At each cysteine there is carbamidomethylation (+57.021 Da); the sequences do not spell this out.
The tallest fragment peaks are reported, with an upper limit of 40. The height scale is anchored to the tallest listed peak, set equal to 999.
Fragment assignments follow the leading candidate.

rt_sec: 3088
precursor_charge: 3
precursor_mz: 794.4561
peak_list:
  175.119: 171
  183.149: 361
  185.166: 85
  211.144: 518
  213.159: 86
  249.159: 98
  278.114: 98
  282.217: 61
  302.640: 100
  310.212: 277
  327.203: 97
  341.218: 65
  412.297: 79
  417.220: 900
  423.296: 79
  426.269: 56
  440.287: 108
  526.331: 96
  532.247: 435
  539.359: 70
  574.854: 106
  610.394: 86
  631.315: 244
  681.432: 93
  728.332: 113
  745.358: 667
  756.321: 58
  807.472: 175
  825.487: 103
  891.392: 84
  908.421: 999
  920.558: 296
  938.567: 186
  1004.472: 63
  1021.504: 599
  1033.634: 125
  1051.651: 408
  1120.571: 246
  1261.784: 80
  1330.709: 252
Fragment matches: y_1 = 175.119, internal LP-CO = 183.149, internal LV-CO = 185.166, internal LP = 211.144, internal LV = 213.159, internal YN = 278.114, internal PLV = 310.212, b_4 = 327.203, internal GLVA = 341.218, y_4 = 417.220, internal LPLV = 423.296, b_5 = 440.287, y_5 = 532.247, b_6 = 539.359, b_7 = 610.394, y_6 = 631.315, b_8 = 681.432, y_7-NH3 = 728.332, y_7 = 745.358, b_10-H2O = 807.472, b_10 = 825.487, y_8-NH3 = 891.392, y_8 = 908.421, b_11-H2O = 920.558, b_11 = 938.567, y_9-NH3 = 1004.472, y_9 = 1021.504, b_12-H2O = 1033.634, b_12 = 1051.651, y_10 = 1120.571, b_14 = 1261.784, y_12 = 1330.709
Peptide: LGVGLVAAGSILPLVLYNVDGGQR, probability 0.99
Elemental formula: C108H181N29O31 | Precursor mass error: -0.6 ppm | Bonds covered: 16 of 23 | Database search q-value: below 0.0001 | From protein: Prohibitin (EmuJ_000738700, A0A068Y4X6) | Position in protein: 15-38 | Protein's organism: Echinococcus multilocularis | Precursor neutral mass: 2380.346 Da

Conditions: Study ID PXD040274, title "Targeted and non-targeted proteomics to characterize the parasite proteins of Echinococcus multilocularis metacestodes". Origin (species): Echinococcus multilocularis. Sample conditions: material: metacestode vesicle tissue; method: nanoLC C18, Q Exactive, data-dependent label-free. Digestion enzyme: trypsin. Fragmentation method: HCD.